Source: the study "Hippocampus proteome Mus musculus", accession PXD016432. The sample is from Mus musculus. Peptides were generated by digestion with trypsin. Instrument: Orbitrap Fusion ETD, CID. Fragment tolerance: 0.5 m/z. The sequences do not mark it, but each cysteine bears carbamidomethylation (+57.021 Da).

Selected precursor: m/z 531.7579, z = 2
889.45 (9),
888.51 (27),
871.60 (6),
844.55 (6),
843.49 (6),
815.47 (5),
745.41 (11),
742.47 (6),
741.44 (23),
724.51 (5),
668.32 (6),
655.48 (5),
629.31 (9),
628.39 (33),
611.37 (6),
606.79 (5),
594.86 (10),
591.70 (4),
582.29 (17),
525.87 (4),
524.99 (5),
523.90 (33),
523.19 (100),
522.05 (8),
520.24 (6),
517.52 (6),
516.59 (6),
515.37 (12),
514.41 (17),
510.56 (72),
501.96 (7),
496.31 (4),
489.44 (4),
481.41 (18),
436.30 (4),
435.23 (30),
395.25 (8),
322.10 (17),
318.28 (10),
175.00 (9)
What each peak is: {"318.28": "y3 +GNK", "481.41": "y4 +Y", "628.39": "y5 +F", "741.44": "y6 +I", "888.51": "y7 +F", "175.00": "b1 +(+43.01)-M", "322.10": "b2 +F", "435.23": "b3 +I", "582.29": "b4 +F", "745.41": "b5 +Y", "611.37": "y5-NH3", "724.51": "y6-NH3", "871.60": "y7-NH3", "523.19": "precursor-H2O^2+", "436.30": "b3 13C", "629.31": "y5 13C", "742.47": "y6 13C", "889.45": "y7 13C"}
Call: (+43.01)-MFIFYGNK [fairly high]
PTMs: carbamylation on the N-terminus
Formula: C51H71N11O12S
Bond coverage: 5 of 7
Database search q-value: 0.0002
Protein: AP-2 complex subunit alpha-2 (Ap2a2, P17427)
Organism: Mus musculus
Measured neutral mass: 1061.501 Da
Stretches of unproven order: G6-K8